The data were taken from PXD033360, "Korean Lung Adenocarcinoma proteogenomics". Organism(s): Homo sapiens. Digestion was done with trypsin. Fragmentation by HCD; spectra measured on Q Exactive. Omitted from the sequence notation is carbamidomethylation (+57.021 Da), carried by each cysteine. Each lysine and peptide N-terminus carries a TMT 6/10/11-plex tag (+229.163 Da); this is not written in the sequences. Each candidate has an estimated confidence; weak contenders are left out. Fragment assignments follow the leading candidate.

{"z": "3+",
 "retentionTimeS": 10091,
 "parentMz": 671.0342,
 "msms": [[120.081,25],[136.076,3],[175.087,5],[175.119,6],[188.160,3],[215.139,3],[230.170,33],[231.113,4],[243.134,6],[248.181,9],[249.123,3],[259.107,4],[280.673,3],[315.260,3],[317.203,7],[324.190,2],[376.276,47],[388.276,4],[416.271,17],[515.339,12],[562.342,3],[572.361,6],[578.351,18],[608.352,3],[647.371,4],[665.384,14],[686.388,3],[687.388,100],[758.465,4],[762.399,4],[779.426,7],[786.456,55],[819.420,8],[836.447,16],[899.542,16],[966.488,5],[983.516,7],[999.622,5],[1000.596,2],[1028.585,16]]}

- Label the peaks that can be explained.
  m/z 120.081: imm(F)
m/z 215.139: internal-LE-CO
m/z 230.170: tag ion
m/z 243.134: internal-LE
m/z 317.203: b1
m/z 324.190: y3-H2O++
m/z 376.276: y1
m/z 388.276: a2
m/z 416.271: b2
m/z 515.339: b3
m/z 572.361: b4
m/z 578.351: y2
m/z 647.371: y3-H2O
m/z 665.384: y3
m/z 687.388: b5
m/z 758.465: a6
m/z 762.399: y4-NH3
m/z 779.426: y4
m/z 786.456: b6
m/z 819.420: y5-NH3
m/z 836.447: y5
m/z 899.542: b7
m/z 966.488: y6-NH3
m/z 983.516: y6
m/z 1028.585: b8

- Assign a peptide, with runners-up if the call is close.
  1. SVVGDVLEFGNSW[+15.9949]K | strong, 90%

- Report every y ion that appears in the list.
  y1, y2, y3, y4, y5 and y6.

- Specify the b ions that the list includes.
  b1, b2, b3, b4, b5, b6, b7 and b8.